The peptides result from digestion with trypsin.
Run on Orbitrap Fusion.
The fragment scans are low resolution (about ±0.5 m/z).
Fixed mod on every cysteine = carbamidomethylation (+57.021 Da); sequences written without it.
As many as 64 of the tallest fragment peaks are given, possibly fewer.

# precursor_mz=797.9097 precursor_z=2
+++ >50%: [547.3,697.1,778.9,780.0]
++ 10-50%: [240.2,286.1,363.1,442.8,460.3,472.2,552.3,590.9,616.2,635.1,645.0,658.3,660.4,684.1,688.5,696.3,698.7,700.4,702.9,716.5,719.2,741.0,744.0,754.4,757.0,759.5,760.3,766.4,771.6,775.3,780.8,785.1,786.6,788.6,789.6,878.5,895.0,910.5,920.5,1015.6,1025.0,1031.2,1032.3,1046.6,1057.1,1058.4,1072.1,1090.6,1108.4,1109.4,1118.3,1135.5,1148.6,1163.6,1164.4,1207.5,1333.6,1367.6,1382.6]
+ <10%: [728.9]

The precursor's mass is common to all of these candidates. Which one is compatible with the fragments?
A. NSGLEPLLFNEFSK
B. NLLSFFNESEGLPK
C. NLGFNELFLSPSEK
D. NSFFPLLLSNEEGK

NLGFNELFLSPSEK, listed as C.

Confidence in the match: secure
Annotated peaks:
- 363.1: y3
- 460.3: y4
- 547.3: y5
- 658.3: b6-NH3
- 660.4: y6
- 741.0: y13++
- 920.5: y8
- 1135.5: b10
- 1163.6: y10
- 1367.6: y12